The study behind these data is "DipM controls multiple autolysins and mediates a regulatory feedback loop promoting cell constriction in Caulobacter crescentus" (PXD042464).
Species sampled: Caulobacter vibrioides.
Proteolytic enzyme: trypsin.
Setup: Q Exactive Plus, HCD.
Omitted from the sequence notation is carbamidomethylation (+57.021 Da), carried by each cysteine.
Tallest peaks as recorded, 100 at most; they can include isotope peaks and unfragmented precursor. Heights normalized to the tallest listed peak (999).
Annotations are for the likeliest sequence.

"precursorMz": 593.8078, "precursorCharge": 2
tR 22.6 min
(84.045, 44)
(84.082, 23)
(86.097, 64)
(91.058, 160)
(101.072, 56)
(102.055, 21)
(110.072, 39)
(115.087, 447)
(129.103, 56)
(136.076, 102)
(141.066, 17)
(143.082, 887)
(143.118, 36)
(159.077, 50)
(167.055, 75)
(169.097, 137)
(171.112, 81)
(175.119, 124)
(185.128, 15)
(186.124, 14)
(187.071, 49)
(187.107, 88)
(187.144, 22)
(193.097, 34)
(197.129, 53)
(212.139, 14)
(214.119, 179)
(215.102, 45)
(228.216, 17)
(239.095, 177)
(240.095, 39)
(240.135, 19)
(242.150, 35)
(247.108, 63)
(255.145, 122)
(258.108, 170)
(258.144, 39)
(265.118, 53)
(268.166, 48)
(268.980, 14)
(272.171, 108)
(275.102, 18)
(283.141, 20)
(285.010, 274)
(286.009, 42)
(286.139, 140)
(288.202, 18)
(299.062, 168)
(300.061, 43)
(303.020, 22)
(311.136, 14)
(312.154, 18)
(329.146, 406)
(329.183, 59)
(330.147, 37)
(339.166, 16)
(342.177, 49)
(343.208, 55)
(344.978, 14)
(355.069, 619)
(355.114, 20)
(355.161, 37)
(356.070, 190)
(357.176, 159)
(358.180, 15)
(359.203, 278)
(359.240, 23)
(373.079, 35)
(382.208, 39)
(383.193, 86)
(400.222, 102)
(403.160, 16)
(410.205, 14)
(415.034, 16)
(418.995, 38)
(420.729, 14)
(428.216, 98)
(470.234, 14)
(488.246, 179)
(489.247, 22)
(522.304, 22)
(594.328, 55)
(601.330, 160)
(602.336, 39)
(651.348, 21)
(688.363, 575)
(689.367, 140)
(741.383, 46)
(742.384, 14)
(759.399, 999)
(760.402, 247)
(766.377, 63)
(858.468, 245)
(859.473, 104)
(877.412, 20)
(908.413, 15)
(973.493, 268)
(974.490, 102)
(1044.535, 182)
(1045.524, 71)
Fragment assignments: 84.05: imm(E-H2O) | 86.10: imm(L/I) | 102.06: imm(E) | 115.09: a2+ | 141.07: internal-AS-H2O | 143.08: b2+ | 143.12: internal-VA-CO | 159.08: internal-AS | 171.11: internal-VA | 175.12: y1+ | 186.12: a3+ | 187.07: internal-AD | 187.11: internal-DV-CO | 214.12: b3+ | 215.10: internal-DV | 240.14: internal-VAS-H2O | 255.15: y2-NH3+ | 258.11: internal-AAD | 258.14: internal-VAS | 272.17: y2+ | 286.14: internal-ADV | 311.14: b4-H2O+ | 329.15: b4+ | 330.15: b4+ iso1 | 342.18: y3-NH3+ | 357.18: internal-AADV | 358.18: internal-AADV iso1 | 359.20: y3+ | 400.22: a5+ | 410.21: b5-H2O+ | 420.73: y8-H2O++ | 428.22: b5+ | 470.23: y4-H2O+ | 488.25: y4+ | 489.25: y4+ iso1 | 601.33: y5+ | 602.34: y5+ iso1 | 688.36: y6+ | 689.37: y6+ iso1 | 741.38: y7-H2O+ | 742.38: y7-H2O+ iso1 | 759.40: y7+ | 760.40: y7+ iso1 | 858.47: y8+ | 859.47: y8+ iso1 | 973.49: y9+ | 974.49: y9+ iso1 | 1044.54: y10+
ID: AAADVASLESPR (99%)
Modified residues: none | Error: +1.8 ppm | Share of listed intensity explained: 68% | Bonds covered: 10 of 11 | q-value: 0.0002 | Protein: Zinc metalloprotease (CCNA_03619, A0A0H3CCN8) | Location: 48-59 | Taxon: Caulobacter vibrioides | Measured neutral mass: 1185.601 Da | Specificity: one end was not made by the enzyme | Order taken from the database: none